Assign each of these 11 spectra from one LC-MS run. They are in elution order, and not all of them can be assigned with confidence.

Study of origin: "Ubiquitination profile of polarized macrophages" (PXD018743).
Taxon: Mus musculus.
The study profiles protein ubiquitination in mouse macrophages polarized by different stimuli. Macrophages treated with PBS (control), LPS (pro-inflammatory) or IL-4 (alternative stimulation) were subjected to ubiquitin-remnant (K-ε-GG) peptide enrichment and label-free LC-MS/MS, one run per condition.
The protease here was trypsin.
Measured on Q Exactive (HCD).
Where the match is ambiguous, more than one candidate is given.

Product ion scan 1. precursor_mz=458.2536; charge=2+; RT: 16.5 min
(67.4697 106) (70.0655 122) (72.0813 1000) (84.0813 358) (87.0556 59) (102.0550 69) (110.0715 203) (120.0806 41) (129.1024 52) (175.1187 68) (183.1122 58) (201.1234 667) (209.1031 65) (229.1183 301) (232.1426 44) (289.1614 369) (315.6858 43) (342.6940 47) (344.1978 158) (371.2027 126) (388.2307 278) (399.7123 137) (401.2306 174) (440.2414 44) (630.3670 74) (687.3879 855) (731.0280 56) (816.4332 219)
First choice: VEGK[+114.0429]VGGR
Reliability: 99%
Close rivals: nothing close
Chemical formula: C37H66N14O13
Explained intensity: 76%
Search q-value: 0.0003
Taxon: Mus musculus
Fragment matches:
72.0813 immonium V
102.0550 immonium E
175.1187 y1+
201.1234 a2+
229.1183 b2+
232.1426 y2+
289.1614 y3+
315.6858 y5++
344.1978 y6++
371.2027 b7++
388.2307 y4+
399.7123 y7-H2O++
630.3670 y5+
687.3879 y6+
816.4332 y7+

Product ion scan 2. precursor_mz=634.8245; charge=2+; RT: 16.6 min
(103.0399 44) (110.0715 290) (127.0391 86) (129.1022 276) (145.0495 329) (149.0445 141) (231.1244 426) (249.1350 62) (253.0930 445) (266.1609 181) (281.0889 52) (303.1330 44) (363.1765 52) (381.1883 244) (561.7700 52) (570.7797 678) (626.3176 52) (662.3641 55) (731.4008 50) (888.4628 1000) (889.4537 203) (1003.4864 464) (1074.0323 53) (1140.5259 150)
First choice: KHDPEC[+57.0215]K[+114.0429]LK
Reliability: 98%
Close rivals: nothing close
Chemical formula: C53H89N17O17S
Explained intensity: 71%
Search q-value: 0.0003
Taxon: Mus musculus
Fragment matches:
110.0715 immonium H
129.1022 y1-H2O+
249.1350 b2-NH3+
253.0930 internal HD
266.1609 b2+
363.1765 b3-H2O+
381.1883 b3+
561.7700 b8++
570.7797 y8++
626.3176 p-NH3++
662.3641 y4+
888.4628 y6+
1003.4864 y7+

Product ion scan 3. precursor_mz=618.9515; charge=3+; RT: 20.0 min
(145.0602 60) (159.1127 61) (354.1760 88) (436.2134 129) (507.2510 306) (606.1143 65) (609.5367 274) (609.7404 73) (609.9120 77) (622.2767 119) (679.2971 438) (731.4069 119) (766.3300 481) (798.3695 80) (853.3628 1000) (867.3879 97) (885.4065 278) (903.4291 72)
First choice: EK[+114.0429]VGSGGSSVSSGDASSSR
Reliability: 90%
Close rivals: nothing close
Chemical formula: C70H119N25O34
Explained intensity: 78%
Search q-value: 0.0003
Taxon: Mus musculus
Fragment matches:
145.0602 internal GS
354.1760 b2-H2O+
436.2134 y4+
507.2510 y5+
622.2767 y6+
679.2971 y7+
766.3300 y8+
798.3695 b8-H2O+
853.3628 y9+
885.4065 b9-H2O+

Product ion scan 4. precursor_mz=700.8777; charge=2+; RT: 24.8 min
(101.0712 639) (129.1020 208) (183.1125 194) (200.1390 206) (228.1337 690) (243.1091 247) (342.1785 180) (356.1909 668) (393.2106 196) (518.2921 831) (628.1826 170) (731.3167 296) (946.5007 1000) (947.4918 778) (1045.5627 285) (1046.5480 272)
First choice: LNQVSNNIK[+114.0429]EK
Reliability: 90%
Close rivals: nothing close
Chemical formula: C58H101N19O21
Explained intensity: 72%
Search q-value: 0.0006
Taxon: Mus musculus
Fragment matches:
101.0712 immonium Q
129.1020 y1-H2O+
200.1390 a2+
228.1337 b2+
243.1091 internal NQ
342.1785 internal NQV
356.1909 b3+
518.2921 y3+
946.5007 y7+
1045.5627 y8+

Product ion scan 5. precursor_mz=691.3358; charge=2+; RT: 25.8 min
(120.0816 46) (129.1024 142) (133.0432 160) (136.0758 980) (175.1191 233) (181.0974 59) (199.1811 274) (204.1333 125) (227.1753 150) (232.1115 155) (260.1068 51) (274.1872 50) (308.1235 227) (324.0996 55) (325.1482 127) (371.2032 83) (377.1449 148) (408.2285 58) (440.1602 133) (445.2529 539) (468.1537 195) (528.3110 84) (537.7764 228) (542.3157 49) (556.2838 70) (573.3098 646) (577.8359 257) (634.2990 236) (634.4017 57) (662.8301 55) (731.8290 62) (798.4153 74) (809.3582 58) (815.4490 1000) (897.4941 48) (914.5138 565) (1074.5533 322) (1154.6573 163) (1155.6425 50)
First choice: SGYC[+57.0215]VK[+114.0429]QGNVR
Reliability: 99%
Close rivals: nothing close
Chemical formula: C56H92N20O19S
Explained intensity: 74%
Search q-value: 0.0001
Taxon: Mus musculus
Fragment matches:
133.0432 immonium C(cam)
136.0758 immonium Y
175.1191 y1+
232.1115 internal C[+57.0215]V-CO
260.1068 internal C[+57.0215]V
274.1872 y2+
308.1235 b3+
324.0996 internal YC[+57.0215]
371.2032 y3-NH3+
408.2285 y6++
440.1602 a4+
445.2529 y4+
468.1537 b4+
537.7764 y8++
556.2838 y5-NH3+
573.3098 y5+
798.4153 y6-NH3+
809.3582 b6+
815.4490 y6+
897.4941 y7-NH3+
914.5138 y7+
1074.5533 y8+

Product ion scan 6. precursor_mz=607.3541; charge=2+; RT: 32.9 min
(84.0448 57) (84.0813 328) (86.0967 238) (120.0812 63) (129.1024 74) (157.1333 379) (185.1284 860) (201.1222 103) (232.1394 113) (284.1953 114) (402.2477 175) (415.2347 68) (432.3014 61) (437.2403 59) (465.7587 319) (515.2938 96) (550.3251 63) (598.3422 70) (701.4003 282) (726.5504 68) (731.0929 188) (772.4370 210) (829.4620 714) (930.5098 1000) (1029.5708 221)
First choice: ALVTGAGK[+114.0429]GIGR
Reliability: 99%
Close rivals: nothing close
Chemical formula: C51H92N18O16
Explained intensity: 84%
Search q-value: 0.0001
Fragment matches:
86.0967 immonium L/I
157.1333 a2+
185.1284 b2+
201.1222 internal VT
232.1394 y2+
284.1953 b3+
402.2477 y4+
415.2347 y8++
465.7587 y9++
515.2938 y10++
598.3422 p-H2O++
701.4003 y6+
772.4370 y7+
829.4620 y8+
930.5098 y9+
1029.5708 y10+

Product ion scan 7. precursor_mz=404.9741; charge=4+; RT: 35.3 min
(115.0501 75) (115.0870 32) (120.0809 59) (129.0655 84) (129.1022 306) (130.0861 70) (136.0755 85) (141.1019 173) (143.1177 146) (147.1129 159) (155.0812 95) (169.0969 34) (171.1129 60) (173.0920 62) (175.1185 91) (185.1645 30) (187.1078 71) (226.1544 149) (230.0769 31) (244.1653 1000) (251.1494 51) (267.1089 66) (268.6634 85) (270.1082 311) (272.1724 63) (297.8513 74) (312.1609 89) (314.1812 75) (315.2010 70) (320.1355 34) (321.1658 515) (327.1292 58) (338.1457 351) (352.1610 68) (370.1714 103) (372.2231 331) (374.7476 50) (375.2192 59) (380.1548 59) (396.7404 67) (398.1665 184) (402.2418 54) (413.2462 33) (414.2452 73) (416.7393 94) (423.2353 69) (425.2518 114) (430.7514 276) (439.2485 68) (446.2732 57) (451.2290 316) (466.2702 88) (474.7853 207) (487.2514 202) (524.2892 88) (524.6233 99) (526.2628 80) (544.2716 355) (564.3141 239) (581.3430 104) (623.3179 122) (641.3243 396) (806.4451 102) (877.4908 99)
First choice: AEHLLK[+114.0429]AVPGDGAPK
Reliability: 99%
Close rivals: nothing close
Chemical formula: C71H117N21O22
Explained intensity: 74%
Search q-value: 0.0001
Taxon: Mus musculus
Fragment matches:
129.0655 internal GA
129.1022 y1-H2O+
130.0861 y1-NH3+
141.1019 internal AP-CO
143.1177 internal AV-CO
147.1129 y1+
155.0812 internal PG
169.0969 internal AP
171.1129 internal AV
173.0920 a2+
226.1544 y2-H2O+
230.0769 internal GDG
244.1653 y2+
251.1494 internal HL
267.1089 internal EH
270.1082 internal PGD
312.1609 y7-H2O++
314.1812 internal K[+114.0429]A
315.2010 y3+
320.1355 b3-H2O+
321.1658 y7++
327.1292 internal PGDG
338.1457 b3+
372.2231 y4+
398.1665 internal PGDGA
423.2353 a4+
439.2485 b7++
451.2290 b4+
487.2514 y5+
526.2628 y6-H2O+
544.2716 y6+
564.3141 b5+
623.3179 y7-H2O+
641.3243 y7+
806.4451 b6+
877.4908 b7+

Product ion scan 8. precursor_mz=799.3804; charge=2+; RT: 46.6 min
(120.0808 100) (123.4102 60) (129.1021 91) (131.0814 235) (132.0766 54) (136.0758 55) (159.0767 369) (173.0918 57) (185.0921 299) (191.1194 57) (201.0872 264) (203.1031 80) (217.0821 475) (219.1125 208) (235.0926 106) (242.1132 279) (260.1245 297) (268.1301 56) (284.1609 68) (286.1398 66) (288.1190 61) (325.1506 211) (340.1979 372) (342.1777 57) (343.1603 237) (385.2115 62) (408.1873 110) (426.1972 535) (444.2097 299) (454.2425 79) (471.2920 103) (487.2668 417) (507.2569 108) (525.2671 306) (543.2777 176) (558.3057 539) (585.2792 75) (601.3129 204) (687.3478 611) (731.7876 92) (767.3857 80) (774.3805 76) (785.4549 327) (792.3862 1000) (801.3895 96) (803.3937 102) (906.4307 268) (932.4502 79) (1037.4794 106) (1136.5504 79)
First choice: SATTTVMNPK[+114.0429]FAES
Reliability: 99%
Close rivals: nothing close
Chemical formula: C67H108N18O25S
Explained intensity: 73%
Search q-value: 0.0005
Taxon: Mus musculus
Fragment matches:
120.0808 immonium F
131.0814 a2+
159.0767 b2+
173.0918 internal AT
185.0921 internal TT-H2O
191.1194 internal FA-CO
201.0872 internal AE
203.1031 internal TT
217.0821 y2-H2O+
219.1125 internal FA
235.0926 y2+
242.1132 b3-H2O+
260.1245 b3+
288.1190 y3-H2O+
340.1979 internal PK[+114.0429]
343.1603 b4-H2O+
444.2097 b5-H2O+
454.2425 internal NPK[+114.0429]
487.2668 internal PK[+114.0429]F
543.2777 b6-H2O+
558.3057 internal PK[+114.0429]FA
585.2792 internal MNPK[+114.0429]
601.3129 internal NPK[+114.0429]F
687.3478 internal PK[+114.0429]FAE
774.3805 y6-H2O+
792.3862 y6+
906.4307 y7+
1037.4794 y8+
1136.5504 y9+

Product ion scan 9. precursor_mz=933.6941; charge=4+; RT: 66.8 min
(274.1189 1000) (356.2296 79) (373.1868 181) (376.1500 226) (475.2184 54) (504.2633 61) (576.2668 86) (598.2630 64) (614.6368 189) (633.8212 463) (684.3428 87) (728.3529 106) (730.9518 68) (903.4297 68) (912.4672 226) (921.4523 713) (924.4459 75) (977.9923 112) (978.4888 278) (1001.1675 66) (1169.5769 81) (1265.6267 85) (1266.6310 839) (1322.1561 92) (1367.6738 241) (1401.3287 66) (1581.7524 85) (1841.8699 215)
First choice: SWVNQMESQTGEASK[+114.0429]LPYDVTPEQALSHEEVK
Reliability: 90%
Close rivals: nothing close
Chemical formula: C160H247N43O58S
Explained intensity: 86%
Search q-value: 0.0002
Taxon: Mus musculus
Fragment matches:
274.1189 b2+
356.2296 internal K[+114.0429]L
373.1868 b3+
376.1500 internal PYD
475.2184 internal PYDV
504.2633 y4+
576.2668 internal PYDVT
598.2630 b5-NH3+
614.6368 y16+++
633.8212 y11++
684.3428 y12++
728.3529 y6+
912.4672 y8+
921.4523 y16++
977.9923 y17++
1169.5769 y10+
1266.6310 y11+
1367.6738 y12+
1581.7524 y14+
1841.8699 y16+

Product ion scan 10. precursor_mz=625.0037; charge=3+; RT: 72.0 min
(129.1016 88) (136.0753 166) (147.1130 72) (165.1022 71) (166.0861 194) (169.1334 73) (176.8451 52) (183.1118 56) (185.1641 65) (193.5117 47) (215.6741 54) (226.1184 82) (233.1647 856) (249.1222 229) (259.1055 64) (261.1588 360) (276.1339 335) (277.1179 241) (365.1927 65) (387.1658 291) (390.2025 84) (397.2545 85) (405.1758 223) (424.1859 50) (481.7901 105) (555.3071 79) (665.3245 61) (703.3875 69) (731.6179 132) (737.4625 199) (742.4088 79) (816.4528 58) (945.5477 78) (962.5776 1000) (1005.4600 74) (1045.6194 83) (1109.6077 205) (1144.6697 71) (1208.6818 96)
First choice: IFEFQVM[+15.9949]PQLLNHLK
Reliability: 99%
Close rivals: nothing close
Chemical formula: C88H137N21O22S
Explained intensity: 81%
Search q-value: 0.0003
Fragment matches:
129.1016 y1-H2O+
147.1130 y1+
226.1184 internal PQ
233.1647 a2+
249.1222 internal FE-CO
259.1055 internal FE-H2O
261.1588 b2+
276.1339 internal FQ
277.1179 internal FE
365.1927 internal LNH
387.1658 internal EFQ-H2O
390.2025 b3+
397.2545 y3+
405.1758 internal EFQ
424.1859 internal FEF
481.7901 y8++
555.3071 y9++
665.3245 b5+
703.3875 internal PQLLNH
737.4625 y6+
742.4088 y12++
945.5477 y8-NH3+
962.5776 y8+
1109.6077 y9+
1208.6818 y10+

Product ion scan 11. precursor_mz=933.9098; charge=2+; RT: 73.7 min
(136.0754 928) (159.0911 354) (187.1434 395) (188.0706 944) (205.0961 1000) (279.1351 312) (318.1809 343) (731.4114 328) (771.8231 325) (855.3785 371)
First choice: K[+114.0429]GNFFM[+15.9949]GGSDGGYTIW
Reliability: 60%
Close rivals: nothing close
Fragment matches:
136.0754 immonium Y
159.0911 immonium W
205.0961 y1+
318.1809 y2+
855.3785 b6+